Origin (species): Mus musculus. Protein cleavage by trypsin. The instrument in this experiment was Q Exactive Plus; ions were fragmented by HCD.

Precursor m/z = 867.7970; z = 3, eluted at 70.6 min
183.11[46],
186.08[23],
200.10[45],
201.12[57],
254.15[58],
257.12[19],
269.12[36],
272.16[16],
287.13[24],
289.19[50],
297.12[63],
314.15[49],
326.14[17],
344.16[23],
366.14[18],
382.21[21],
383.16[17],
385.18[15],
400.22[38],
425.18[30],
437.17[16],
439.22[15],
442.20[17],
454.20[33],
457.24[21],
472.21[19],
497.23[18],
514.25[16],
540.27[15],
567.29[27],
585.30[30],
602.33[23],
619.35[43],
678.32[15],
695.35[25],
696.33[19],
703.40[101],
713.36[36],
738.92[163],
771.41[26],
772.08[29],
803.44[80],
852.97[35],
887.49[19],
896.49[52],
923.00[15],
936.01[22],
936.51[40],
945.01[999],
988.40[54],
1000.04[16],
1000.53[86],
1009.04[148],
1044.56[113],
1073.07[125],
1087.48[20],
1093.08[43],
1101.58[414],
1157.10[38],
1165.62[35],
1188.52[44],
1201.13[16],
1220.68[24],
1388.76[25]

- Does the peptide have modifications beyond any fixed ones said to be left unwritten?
  No, none to report.

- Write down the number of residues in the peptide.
  26 residues.

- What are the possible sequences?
  LSAQGGAQPSVEAPAPPRPTATQLTR
Estimated confidence: almost certain, 99%

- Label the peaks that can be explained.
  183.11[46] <?>,
186.08[23] <?>,
200.10[45] <?>,
201.12[57] <b_2>,
254.15[58] <b_3-18>,
257.12[19] <?>,
269.12[36] <int. SAQ-18>,
272.16[16] <b_3>,
287.13[24] <int. SAQ>,
289.19[50] <?>,
297.12[63] <?>,
314.15[49] <int. AQGG>,
326.14[17] <?>,
344.16[23] <int. SAQG>,
366.14[18] <?>,
382.21[21] <b_4-18>,
383.16[17] <?>,
385.18[15] <?>,
400.22[38] <b_4>,
425.18[30] <?>,
437.17[16] <?>,
439.22[15] <b_5-18>,
442.20[17] <?>,
454.20[33] <?>,
457.24[21] <b_5>,
472.21[19] <?>,
497.23[18] <b_6-17>,
514.25[16] <?>,
540.27[15] <?>,
567.29[27] <b_7-18>,
585.30[30] <b_7>,
602.33[23] <?>,
619.35[43] <y_11^2+>,
678.32[15] <?>,
695.35[25] <b_8-18>,
696.33[19] <b_8-17>,
703.40[101] <y_13^2+>,
713.36[36] <b_8>,
738.92[163] <y_14^2+>,
771.41[26] <?>,
772.08[29] <?>,
803.44[80] <y_15^2+>,
852.97[35] <y_16^2+>,
887.49[19] <y_8>,
896.49[52] <y_17^2+>,
923.00[15] <?>,
936.01[22] <y_18-18^2+>,
936.51[40] <y_18-17^2+>,
945.01[999] <y_18^2+>,
988.40[54] <?>,
1000.04[16] <y_19-18^2+>,
1000.53[86] <y_19-17^2+>,
1009.04[148] <y_19^2+>,
1044.56[113] <y_20^2+>,
1073.07[125] <y_21^2+>,
1087.48[20] <?>,
1093.08[43] <y_22-17^2+>,
1101.58[414] <y_22^2+>,
1157.10[38] <y_23-17^2+>,
1165.62[35] <y_23^2+>,
1188.52[44] <?>,
1201.13[16] <y_24^2+>,
1220.68[24] <y_11-17>,
1388.76[25] <y_13-17>

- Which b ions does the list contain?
  b2, b3, b4, b5, b7 and b8.